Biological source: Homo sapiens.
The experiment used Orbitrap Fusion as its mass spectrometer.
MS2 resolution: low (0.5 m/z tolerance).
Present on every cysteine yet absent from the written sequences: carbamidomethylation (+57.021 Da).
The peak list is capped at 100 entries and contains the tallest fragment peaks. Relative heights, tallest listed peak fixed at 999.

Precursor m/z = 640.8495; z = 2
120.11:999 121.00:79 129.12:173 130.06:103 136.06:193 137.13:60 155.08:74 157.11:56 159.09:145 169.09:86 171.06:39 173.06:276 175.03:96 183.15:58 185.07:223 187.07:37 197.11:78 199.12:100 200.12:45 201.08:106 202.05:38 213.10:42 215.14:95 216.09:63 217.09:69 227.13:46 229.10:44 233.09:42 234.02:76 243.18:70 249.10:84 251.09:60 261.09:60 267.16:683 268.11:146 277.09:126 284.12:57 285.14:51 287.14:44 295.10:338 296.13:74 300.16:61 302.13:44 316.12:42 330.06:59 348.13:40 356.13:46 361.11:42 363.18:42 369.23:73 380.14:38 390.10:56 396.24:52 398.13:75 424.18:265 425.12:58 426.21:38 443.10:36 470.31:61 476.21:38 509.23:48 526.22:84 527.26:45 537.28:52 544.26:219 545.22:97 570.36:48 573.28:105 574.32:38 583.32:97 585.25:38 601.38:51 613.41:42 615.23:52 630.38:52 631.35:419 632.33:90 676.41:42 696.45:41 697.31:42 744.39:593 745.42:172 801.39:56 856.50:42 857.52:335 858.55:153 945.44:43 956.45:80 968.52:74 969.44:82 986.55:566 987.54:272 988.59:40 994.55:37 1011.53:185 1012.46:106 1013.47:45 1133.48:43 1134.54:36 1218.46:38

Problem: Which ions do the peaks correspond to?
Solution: 185.07 y1 +R[Label:13C(6)15N(4)] | 348.13 y2 +Y | 544.26 y4 +PV | 631.35 y5 +S | 316.12 y5^2 | 744.39 y6 +L | 857.52 y7 +I | 986.55 y8 +E | 295.10 b2 +FF | 424.18 b3 +E | 537.28 b4 +I | 526.22 y4-H2O | 613.41 y5-H2O | 968.52 y8-H2O | 969.44 y8-NH3 | 277.09 b2-H2O | 267.16 a2 | 396.24 a3 | 509.23 a4 | 136.06 immonium Y | 425.12 b3 iso1 | 545.22 y4 iso1 | 745.42 y6 iso1 | 858.55 y7 iso1 | 987.54 y8 iso1

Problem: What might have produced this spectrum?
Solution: FFEILSPVYR[Label:13C(6)15N(4)] (very high)